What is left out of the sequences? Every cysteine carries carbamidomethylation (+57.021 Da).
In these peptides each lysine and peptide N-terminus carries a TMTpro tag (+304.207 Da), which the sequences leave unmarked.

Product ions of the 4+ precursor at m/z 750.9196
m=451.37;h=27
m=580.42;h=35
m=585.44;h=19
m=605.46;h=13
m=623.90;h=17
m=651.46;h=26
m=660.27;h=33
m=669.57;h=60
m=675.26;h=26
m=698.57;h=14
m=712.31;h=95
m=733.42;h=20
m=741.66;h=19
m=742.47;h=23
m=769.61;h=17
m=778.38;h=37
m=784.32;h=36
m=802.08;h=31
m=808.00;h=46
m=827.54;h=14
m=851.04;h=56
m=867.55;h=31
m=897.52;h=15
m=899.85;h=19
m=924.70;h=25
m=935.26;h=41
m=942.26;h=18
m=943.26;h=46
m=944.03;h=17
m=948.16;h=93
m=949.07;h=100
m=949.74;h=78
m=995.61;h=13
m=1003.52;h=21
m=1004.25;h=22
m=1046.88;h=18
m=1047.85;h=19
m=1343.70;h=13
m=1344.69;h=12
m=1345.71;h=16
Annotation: b11+++ (712.31) | b10+++ (669.57) | b15+++ (851.04) | b14+++ (808.00) | b9++ (935.26) | b13+++ (784.32) | y2+ (580.42) | y5+ (867.55) | y1+ (451.37) | y3+ (651.46) | b10++ (1003.52) | b2++ (585.44) | b8++ (899.85) | b9+++ (623.90) | b6++ (827.54) | b4++ (698.57) | y6+ (995.61)
Shortlist:
  KKPEEEGSAHQDTAEK: 99%
Mass error: -5.9 ppm
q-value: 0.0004
Organism: Homo sapiens
Precursor neutral mass: 2999.649 Da
Order not fixed by the main ion series: K1-K2, P3-E4, G7-S8, D12-T13

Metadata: The biological material was derived from Homo sapiens. Sample details: strain: HEK293A; material: cells; extract: streptavidin pulldown of biotinylated proteins; multiplexed conditions: Galphaq(Q209L)-TurboID, Galphaq(wild type)-TurboID, TurboID-CaaX control. The peptides come from proteins digested with trypsin. Acquired on Orbitrap Fusion with CID. Fragment m/z values are accurate only to about 0.5.